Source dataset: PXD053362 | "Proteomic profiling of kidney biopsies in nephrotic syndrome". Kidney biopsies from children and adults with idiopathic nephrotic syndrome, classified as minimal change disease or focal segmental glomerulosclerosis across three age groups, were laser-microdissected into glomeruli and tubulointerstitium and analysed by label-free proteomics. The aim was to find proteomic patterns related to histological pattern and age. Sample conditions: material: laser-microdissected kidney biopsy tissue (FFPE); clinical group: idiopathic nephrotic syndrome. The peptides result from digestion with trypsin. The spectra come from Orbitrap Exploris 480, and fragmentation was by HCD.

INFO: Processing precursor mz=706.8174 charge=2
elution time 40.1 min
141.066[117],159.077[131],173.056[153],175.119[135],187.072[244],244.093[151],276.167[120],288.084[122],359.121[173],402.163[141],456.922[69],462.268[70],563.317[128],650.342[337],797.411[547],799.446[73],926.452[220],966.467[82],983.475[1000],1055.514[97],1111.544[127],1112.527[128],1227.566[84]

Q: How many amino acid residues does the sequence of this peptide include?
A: Length: 14 residues.

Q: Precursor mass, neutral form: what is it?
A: 1411.620 Da = 2 × (m/z − 1.00728).

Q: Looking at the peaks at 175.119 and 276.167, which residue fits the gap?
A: The difference is 101.048, which corresponds to threonine (T), residue mass 101.048.

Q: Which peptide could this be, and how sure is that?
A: ADDGAGEFSTSVTR
Posterior probability: 99%
Other possibilities: n/a

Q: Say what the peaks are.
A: 983.475 [y9], 797.411 [y7], 650.342 [y6], 187.072 [b2], 926.452 [y8], 359.121 [b4], 173.056 [DG internal], 244.093 [DGA internal], 175.119 [y1], 159.077 [a2], 563.317 [y5], 1111.544 [y11], 288.084 [DDG internal], 276.167 [y2], 462.268 [y4]

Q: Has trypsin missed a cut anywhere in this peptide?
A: It has none.

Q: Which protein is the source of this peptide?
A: Laminin subunit alpha-5 (LAMA5, O15230), residues 3583 to 3596.

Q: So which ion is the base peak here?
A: It is y9 at m/z 983.475: the last 9 residues (GEFSTSVTR), charge 1+.

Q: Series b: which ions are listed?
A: b2 and b4.